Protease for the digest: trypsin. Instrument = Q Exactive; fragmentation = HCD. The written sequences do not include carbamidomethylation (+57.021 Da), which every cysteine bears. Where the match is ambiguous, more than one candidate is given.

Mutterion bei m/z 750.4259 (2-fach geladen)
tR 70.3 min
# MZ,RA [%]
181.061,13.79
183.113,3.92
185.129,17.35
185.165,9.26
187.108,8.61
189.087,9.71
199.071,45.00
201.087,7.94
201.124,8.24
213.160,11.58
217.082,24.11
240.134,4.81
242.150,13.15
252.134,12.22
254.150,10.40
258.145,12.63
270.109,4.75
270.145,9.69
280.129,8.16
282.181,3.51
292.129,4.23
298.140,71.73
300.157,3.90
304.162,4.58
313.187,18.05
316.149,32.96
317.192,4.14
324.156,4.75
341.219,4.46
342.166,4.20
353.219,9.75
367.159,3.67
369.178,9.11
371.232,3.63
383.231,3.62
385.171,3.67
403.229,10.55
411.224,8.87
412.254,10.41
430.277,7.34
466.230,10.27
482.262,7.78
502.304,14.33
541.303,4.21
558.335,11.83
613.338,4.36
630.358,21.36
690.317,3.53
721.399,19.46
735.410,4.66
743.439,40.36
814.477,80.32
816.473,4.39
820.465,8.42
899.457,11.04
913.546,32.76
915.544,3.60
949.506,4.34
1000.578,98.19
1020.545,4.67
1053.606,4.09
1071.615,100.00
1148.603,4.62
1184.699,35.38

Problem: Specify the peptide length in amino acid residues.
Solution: Residue count: 14.

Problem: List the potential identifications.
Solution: ESVLASVALQVVER [confident]

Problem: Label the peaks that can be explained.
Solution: 185.129 -> int. LA; 185.165 -> int. VL-CO; 187.108 -> int. SV; 189.087 -> a(2)+; 199.071 -> b(2)-H2O+; 213.160 -> int. VL; 217.082 -> b(2)+; 240.134 -> int. ASV-H2O; 242.150 -> int. LQ; 258.145 -> int. ASV; 298.140 -> b(3)-H2O+; 304.162 -> y(2)+; 313.187 -> int. ALQ; 316.149 -> b(3)+; 341.219 -> int. LQV; 371.232 -> int. SVLA; 403.229 -> y(3)+; 411.224 -> b(4)-H2O+; 412.254 -> int. VALQ; 482.262 -> b(5)-H2O+; 630.358 -> y(5)+; 743.439 -> y(6)+; 814.477 -> y(7)+; 913.546 -> y(8)+; 1000.578 -> y(9)+; 1053.606 -> y(10)-H2O+; 1071.615 -> y(10)+; 1184.699 -> y(11)+
Further peaks fit a co-eluting peptide: LSEQVLHHKDEQDSLALDIEGLQGAAEVYQLAAR [z=5] - 201.124 -> b(2)+; 317.192 -> y(3)+; 430.277 -> y(4)+; 558.335 -> y(5)+; 721.399 -> y(6)+; 820.465 -> y(7)+; 949.506 -> y(8)+; 1020.545 -> y(9)+; 1148.603 -> y(11)+